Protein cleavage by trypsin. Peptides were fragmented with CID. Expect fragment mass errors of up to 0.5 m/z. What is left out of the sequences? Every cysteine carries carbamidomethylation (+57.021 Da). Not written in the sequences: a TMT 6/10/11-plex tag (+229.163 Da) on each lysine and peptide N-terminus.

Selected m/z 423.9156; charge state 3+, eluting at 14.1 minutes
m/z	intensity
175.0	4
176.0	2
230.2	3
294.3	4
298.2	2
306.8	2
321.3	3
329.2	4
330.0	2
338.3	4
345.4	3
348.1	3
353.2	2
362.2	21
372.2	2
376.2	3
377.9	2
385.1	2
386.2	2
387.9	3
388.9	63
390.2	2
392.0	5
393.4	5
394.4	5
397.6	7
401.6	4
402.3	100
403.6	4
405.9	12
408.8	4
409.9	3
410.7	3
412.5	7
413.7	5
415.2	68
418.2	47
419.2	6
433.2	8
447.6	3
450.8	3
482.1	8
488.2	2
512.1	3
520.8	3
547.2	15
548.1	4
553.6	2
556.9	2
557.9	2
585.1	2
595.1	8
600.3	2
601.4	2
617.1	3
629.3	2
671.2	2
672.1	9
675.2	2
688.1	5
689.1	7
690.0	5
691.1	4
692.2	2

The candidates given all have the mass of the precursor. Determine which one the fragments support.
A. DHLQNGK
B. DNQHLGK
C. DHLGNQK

A fits best. Matches (b and y ions) = 13 for A, 7 for B and 9 for C.

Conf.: 0.95
Interpreted peaks:
b4++: 362.2
y1: 376.2
y2-H2O: 415.2
parent-H2O+++: 418.2
y2: 433.2
b2: 482.1
y3: 547.2
y3 M+1: 548.1
b3: 595.1
y4: 675.2